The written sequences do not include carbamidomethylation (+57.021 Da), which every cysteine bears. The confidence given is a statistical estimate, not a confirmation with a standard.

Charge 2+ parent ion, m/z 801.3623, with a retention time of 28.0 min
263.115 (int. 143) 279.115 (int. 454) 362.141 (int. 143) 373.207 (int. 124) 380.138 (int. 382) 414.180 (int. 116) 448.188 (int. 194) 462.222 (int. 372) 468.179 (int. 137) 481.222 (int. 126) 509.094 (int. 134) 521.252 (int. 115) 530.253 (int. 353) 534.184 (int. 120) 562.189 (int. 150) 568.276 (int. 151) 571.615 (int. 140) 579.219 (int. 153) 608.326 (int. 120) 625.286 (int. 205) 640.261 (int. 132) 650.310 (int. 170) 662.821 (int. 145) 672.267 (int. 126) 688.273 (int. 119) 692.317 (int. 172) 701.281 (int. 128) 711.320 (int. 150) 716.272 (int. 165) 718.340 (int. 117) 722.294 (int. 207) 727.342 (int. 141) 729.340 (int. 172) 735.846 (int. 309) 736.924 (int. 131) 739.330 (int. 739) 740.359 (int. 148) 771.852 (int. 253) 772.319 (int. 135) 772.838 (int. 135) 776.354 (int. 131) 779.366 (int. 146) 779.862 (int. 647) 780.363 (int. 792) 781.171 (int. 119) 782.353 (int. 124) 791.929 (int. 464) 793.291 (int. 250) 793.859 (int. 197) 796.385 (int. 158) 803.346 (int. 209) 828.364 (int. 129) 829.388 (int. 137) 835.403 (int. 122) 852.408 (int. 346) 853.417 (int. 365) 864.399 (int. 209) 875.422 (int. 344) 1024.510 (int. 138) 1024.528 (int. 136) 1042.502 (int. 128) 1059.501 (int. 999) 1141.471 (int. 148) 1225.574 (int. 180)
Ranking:
  DTYYPSPGAYNPEK (good, 90%)
Modified residues: none | Molecular formula: C73H100N16O25 | Calculated mass: 1600.7046 Da | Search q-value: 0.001 | Observed mass: 1600.710 Da | Order not fixed by the main ion series: D1-Y3, P7-A9, Y10-N11, P12-K14
Assigned peaks:
263.115 (int. 143) [?] 279.115 (int. 454) [?] 362.141 (int. 143) [?] 373.207 (int. 124) [y3+] 380.138 (int. 382) [b3+] 414.180 (int. 116) [?] 448.188 (int. 194) [?] 462.222 (int. 372) [?] 468.179 (int. 137) [?] 481.222 (int. 126) [?] 509.094 (int. 134) [?] 521.252 (int. 115) [y10-H2O++] 530.253 (int. 353) [y10++] 534.184 (int. 120) [?] 562.189 (int. 150) [?] 568.276 (int. 151) [?] 571.615 (int. 140) [?] 579.219 (int. 153) [?] 608.326 (int. 120) [?] 625.286 (int. 205) [?] 640.261 (int. 132) [b5+] 650.310 (int. 170) [y5+] 662.821 (int. 145) [?] 672.267 (int. 126) [?] 688.273 (int. 119) [?] 692.317 (int. 172) [?] 701.281 (int. 128) [?] 711.320 (int. 150) [?] 716.272 (int. 165) [?] 718.340 (int. 117) [?] 722.294 (int. 207) [?] 727.342 (int. 141) [?] 729.340 (int. 172) [?] 735.846 (int. 309) [?] 736.924 (int. 131) [?] 739.330 (int. 739) [?] 740.359 (int. 148) [?] 771.852 (int. 253) [?] 772.319 (int. 135) [?] 772.838 (int. 135) [?] 776.354 (int. 131) [?] 779.366 (int. 146) [?] 779.862 (int. 647) [?] 780.363 (int. 792) [?] 781.171 (int. 119) [?] 782.353 (int. 124) [?] 791.929 (int. 464) [?] 793.291 (int. 250) [?] 793.859 (int. 197) [?] 796.385 (int. 158) [?] 803.346 (int. 209) [?] 828.364 (int. 129) [?] 829.388 (int. 137) [?] 835.403 (int. 122) [?] 852.408 (int. 346) [?] 853.417 (int. 365) [?] 864.399 (int. 209) [?] 875.422 (int. 344) [y8+] 1024.510 (int. 138) [?] 1024.528 (int. 136) [?] 1042.502 (int. 128) [?] 1059.501 (int. 999) [y10+] 1141.471 (int. 148) [?] 1225.574 (int. 180) [?]

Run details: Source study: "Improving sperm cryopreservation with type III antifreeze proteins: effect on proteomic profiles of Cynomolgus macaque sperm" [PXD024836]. Recorded for this sample: organism: Macaca fascicularis; material: sperm. Cleavage enzyme: trypsin. Analysis was carried out on timsTOF Pro.